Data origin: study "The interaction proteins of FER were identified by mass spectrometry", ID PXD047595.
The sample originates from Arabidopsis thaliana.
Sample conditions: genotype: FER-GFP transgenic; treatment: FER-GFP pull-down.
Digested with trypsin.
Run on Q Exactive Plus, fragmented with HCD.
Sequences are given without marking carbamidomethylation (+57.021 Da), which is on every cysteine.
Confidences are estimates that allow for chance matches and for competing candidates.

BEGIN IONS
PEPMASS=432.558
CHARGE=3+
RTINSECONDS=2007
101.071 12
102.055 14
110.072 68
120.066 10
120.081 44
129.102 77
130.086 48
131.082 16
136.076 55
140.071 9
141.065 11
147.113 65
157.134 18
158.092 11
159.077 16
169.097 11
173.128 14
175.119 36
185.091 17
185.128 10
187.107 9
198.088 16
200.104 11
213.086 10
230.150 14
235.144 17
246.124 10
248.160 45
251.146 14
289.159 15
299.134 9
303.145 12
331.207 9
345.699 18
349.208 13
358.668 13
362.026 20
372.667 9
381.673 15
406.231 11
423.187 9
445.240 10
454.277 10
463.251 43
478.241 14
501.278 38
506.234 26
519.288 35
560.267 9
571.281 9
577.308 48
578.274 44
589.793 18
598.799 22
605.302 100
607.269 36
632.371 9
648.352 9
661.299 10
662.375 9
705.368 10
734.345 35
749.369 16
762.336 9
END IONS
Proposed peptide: VYRGEIDGGTTK - confident
Chemical formula: C55H90N16O20 | Bond coverage: 8 of 11 | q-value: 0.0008 | Precursor neutral mass: 1294.652 Da | Stretches of unproven order: Y2-E5
Peak labels:
102.06  immonium E
129.10  y1-H2O
130.09  y1-NH3
136.08  immonium Y
147.11  y1
230.15  y2-H2O
235.14  a2
248.16  y2
349.21  y3
406.23  y4
445.24  y5-H2O
463.25  y5
506.23  YRGE internal
560.27  y6-H2O
577.31  a5
578.27  y6
589.79  y11-H2O++
598.80  y11++
605.30  b5